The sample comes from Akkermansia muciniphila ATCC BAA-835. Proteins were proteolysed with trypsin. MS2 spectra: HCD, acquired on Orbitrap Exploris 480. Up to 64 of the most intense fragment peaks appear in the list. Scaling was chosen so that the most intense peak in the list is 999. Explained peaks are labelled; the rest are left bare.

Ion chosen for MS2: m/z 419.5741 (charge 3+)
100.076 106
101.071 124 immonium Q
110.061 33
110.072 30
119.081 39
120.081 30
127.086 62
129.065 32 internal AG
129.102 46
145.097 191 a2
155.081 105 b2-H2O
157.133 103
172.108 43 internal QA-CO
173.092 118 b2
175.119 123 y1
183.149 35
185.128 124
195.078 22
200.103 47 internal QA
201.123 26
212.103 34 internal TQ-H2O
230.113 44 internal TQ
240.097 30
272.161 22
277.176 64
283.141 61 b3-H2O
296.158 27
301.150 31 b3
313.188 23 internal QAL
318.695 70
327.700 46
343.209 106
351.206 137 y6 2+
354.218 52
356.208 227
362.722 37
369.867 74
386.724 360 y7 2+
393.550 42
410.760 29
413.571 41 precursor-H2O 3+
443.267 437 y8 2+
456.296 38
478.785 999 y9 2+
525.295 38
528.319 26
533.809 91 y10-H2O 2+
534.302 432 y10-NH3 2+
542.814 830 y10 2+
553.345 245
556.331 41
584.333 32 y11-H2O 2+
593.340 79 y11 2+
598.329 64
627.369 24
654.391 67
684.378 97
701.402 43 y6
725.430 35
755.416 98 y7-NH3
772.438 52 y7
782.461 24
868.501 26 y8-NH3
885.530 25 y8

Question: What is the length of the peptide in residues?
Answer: 12 amino acid residues.

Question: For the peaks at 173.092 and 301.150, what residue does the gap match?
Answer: The gap is 128.058, which matches glutamine (Q), residue mass 128.059.

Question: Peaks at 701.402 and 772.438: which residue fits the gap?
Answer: The gap comes to 71.036. The residue that fits is alanine (A), residue mass 71.037.

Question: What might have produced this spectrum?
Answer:
- ATQALAGALRER	99%
Likely interfering peptide: LATPIPAR [z=2] - b2 (185.13), y3 (343.21), y4 (456.30), y5 (553.35), y6 (654.39), y7 (725.43)